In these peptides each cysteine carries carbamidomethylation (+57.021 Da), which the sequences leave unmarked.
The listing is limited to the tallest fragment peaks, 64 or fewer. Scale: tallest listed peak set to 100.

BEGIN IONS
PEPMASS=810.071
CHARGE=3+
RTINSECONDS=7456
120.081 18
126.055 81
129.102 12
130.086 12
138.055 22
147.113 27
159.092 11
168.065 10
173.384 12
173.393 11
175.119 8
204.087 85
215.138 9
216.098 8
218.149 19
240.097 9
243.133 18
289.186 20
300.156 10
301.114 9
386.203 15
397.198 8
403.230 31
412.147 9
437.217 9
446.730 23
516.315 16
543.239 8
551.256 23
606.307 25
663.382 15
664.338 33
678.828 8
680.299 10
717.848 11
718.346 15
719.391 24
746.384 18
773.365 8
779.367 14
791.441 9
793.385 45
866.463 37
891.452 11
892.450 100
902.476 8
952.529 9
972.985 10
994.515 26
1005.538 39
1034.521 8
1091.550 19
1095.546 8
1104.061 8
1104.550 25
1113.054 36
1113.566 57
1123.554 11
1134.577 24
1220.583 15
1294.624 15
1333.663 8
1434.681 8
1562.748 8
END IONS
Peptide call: LGEHNIEVLEGNEQFIN(+203.08)AAK
How sure: leaning, 65%
Precursor neutral mass: 2427.191 Da
Fragment matches:
120.081  Imm-F
129.102  y1-18
130.086  y1-17
147.113  y1
215.138  internal IE-28
218.149  y2
243.133  internal IE
289.186  y3
300.156  b3
301.114  internal EGN
397.198  b7^2+
437.217  b4
446.730  b8^2+
551.256  b5
606.307  y4
664.338  b6
717.848  b13^2+
718.346  b13^2+ 13C
719.391  y5
773.365  b14-17^2+
793.385  b7
866.463  y6
892.450  b8
994.515  y7
1005.538  b9
1123.554  y8
1134.577  b10
1220.583  y9-17
1294.624  y10
1434.681  b13
1562.748  b14

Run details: The sample: organism: human gut microbiota; material: fecal microbes (stool). Peptides were produced with trypsin as the protease. Instrument: Orbitrap Fusion (fragmentation by HCD).